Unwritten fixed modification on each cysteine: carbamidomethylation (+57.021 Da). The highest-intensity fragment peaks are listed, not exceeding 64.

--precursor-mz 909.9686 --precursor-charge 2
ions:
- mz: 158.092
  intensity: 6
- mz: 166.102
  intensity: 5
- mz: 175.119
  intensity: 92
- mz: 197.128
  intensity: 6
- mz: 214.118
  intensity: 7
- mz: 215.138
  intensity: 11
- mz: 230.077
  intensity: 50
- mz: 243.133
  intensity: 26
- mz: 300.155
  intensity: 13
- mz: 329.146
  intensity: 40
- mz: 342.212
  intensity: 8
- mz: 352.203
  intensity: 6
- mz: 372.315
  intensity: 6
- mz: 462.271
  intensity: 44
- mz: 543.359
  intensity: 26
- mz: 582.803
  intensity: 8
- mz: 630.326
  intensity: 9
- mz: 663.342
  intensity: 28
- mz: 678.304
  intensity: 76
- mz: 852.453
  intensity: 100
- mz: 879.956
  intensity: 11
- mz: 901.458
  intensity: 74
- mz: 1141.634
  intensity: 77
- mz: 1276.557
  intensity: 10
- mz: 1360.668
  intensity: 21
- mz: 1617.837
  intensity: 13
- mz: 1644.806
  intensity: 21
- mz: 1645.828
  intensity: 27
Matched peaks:
y(1) +R 175.119
y(5) 543.359
y(11) 1141.634
y(16)++ 852.453
b(2) +DN 230.077
b(3) +V 329.146
b(6) +IVD(+21.98) 678.304
b(12) 1276.557
b(16) 1644.806
y(1)-NH3 158.092
y(3)-NH3 342.212
y(13)-NH3 1360.668
parent-NH3++ 901.458
int. NV 214.118
Top candidate: DNVIVDLGNNAEALLAR plus a sodium ion in place of a proton (+21.982 Da), site not determined
How sure: toss-up

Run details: The sample was sourced from Pseudomonas aeruginosa PAO1. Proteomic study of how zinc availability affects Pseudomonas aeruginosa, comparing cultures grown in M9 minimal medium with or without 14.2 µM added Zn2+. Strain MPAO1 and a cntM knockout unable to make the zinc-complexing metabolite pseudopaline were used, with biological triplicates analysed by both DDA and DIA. Cell pellets lysed in HEPES/SDS, benzonase, DTT/iodoacetamide, magnetic bead (SP3-like) clean-up, trypsin digestion; C18 nanoLC 240-min gradient on Q Exactive, DDA top10 and DIA 24 m/z windows. The sample: material: cells; medium: M9 minimal medium; time: 16 h (mid-log phase). Digestion of the proteins employed trypsin. The mass spectrometer was Q Exactive.